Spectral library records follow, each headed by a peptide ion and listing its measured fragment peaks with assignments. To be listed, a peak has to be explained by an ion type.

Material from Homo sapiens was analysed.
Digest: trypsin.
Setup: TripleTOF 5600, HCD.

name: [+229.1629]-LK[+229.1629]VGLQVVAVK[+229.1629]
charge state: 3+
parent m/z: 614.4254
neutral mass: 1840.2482
    230.170   100 intact tag
    315.260   5 a(1)+
    343.256   9 b(1)+
    350.760   6 b(2)++
    376.277   42 y(1)+
    428.806   11 b(4)++
    475.347   9 y(2)+
    485.348   10 b(5)++
    500.341   6 y(10)+++
    546.385   19 y(3)+
    549.379   33 b(6)++
    598.912   13 b(7)++
    645.453   15 y(4)+
    648.453   6 b(8)++
    744.521   5 y(5)+
END
Certainty: very strong

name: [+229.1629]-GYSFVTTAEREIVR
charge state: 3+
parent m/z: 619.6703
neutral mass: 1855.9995
    112.087   7 imm. R-NH3
    120.081   77 imm. F
    136.076   63 imm. Y
    158.093   15 y(1)-NH3+
    175.119   98 y(1)+
    230.171   76 intact tag
    257.162   10 y(2)-NH3+
    274.188   9 y(2)+
    287.193   17 b(1)+
    336.712   11 y(5)++
    380.160   8 int(YSF-H2O)
    387.273   20 y(3)+
    398.169   8 int(YSF)
    422.262   14 a(2)+
    450.256   31 b(2)+
    509.295   17 a(3)+
    516.316   20 y(4)+
    519.278   20 b(3)-H2O+
    537.289   100 b(3)+
    655.389   15 y(5)-NH3+
    656.364   55 a(4)+
    666.348   13 b(4)-H2O+
    684.356   96 b(4)+
    735.879   11 b(11)++
    755.427   10 a(5)+
    783.425   24 b(5)+
    784.429   25 y(6)-NH3+
    855.469   24 y(7)-NH3+
    866.459   10 b(6)-H2O+
    884.471   9 b(6)+
    956.516   26 y(8)-NH3+
    1057.561   37 y(9)-NH3+
    1156.628   11 y(10)-NH3+
END
Certainty: strong

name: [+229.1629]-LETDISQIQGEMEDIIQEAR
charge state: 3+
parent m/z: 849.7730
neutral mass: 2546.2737
    158.092   7 y(1)-NH3+
    175.118   28 y(1)+
    186.087   5 int(QG)
    201.123   10 int(IS)
    216.097   7 int(SQ)
    217.081   5 int(TD)
    230.170   60 intact tag
    242.149   7 int(QI)
    245.075   6 int(ED)
    246.155   13 y(2)+
    315.259   6 a(1)+
    343.254   14 b(1)+
    375.200   5 y(3)+
    376.117   11 int(MED)
    472.294   10 b(2)+
    486.233   5 y(4)-NH3+
    503.262   8 y(4)+
    573.346   7 b(3)+
    616.340   8 y(5)+
    688.373   100 b(4)+
    729.425   19 y(6)+
    801.457   22 b(5)+
    844.453   10 y(7)+
    870.477   17 b(6)-H2O+
    888.484   18 b(6)+
    973.494   8 y(8)+
    988.544   7 a(7)+
    998.529   10 b(7)-H2O+
    1016.549   18 b(7)+
    1104.528   9 y(9)+
    1129.621   5 b(8)+
    1290.603   17 y(11)+
    1401.634   5 y(12)-NH3+
    1418.643   5 y(12)+
END
Certainty: strong

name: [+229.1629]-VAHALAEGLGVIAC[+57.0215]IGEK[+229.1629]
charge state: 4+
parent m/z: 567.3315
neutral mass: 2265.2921
    110.071   4 imm. H
    133.043   13 imm. C(cam)
    185.128   3 int(AL)
    230.170   25 intact tag
    232.075   4 int(AC[+57.0215])
    258.110   4 int(AEG)
    269.172   16 b(3)++
    304.690   30 b(4)++
    361.232   26 b(5)++
    376.277   34 y(1)+
    396.751   30 b(6)++
    400.277   5 b(2)+
    461.273   26 b(7)++
    480.779   4 b(8)-H2O++
    487.309   3 y(2)-H2O+
    489.783   100 b(8)++
    505.320   14 y(2)+
    537.333   12 b(3)+
    544.331   3 y(3)-H2O+
    546.325   19 b(9)++
    562.341   86 y(3)+
    574.836   100 b(10)++
    608.372   15 b(4)+
    624.372   9 b(11)++
    675.426   18 y(4)+
    721.458   16 b(5)+
    792.494   7 b(6)+
    835.455   9 y(5)+
    921.534   5 b(7)+
    978.552   6 b(8)+
    1148.660   6 b(10)+
END
Certainty: very strong

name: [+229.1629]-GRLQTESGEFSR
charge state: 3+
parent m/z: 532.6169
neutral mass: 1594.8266
    112.087   22 imm. R-NH3
    120.081   75 imm. F
    158.092   48 y(1)-NH3+
    175.119   100 y(1)+
    222.151   19 b(2)++
    230.171   73 intact tag
    245.125   26 y(2)-NH3+
    262.152   13 y(2)+
    274.105   14 int(ESG)
    287.193   11 b(1)+
    392.200   9 y(3)-NH3+
    409.222   36 y(3)+
    426.269   58 b(2)-NH3+
    457.771   15 b(6)++
    526.951   11 prec-NH3+++
    529.796   31 b(8)++
    539.353   40 b(3)-NH3+
    556.382   29 b(3)+
    594.319   76 b(9)++
    595.299   33 y(5)+
    646.323   11 y(11)-H2O++
    665.308   11 y(6)-NH3+
    667.417   27 b(4)-NH3+
    682.322   67 y(6)+
    793.352   16 y(7)-H2O+
    811.367   27 y(7)+
    912.419   32 y(8)+
    1040.482   11 y(9)+
    1153.568   11 y(10)+
    1187.643   10 b(9)+
END
Certainty: very strong

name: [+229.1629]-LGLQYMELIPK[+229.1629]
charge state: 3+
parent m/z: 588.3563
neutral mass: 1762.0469
    136.075   27 imm. Y
    230.170   54 intact tag
    237.168   8 y(2)++
    261.090   6 int(ME)
    315.260   3 a(1)+
    343.255   7 b(1)+
    376.276   40 y(1)+
    400.276   7 b(2)+
    473.329   100 y(2)+
    485.365   4 a(3)+
    513.360   15 b(3)+
    586.417   3 y(3)+
    613.423   4 a(4)+
    641.419   49 b(4)+
    776.486   8 a(5)+
    804.482   44 b(5)+
    935.524   14 b(6)+
    1036.572   9 a(7)+
    1064.565   33 b(7)+
    1149.656   3 a(8)+
    1177.655   5 b(8)+
END
Certainty: very strong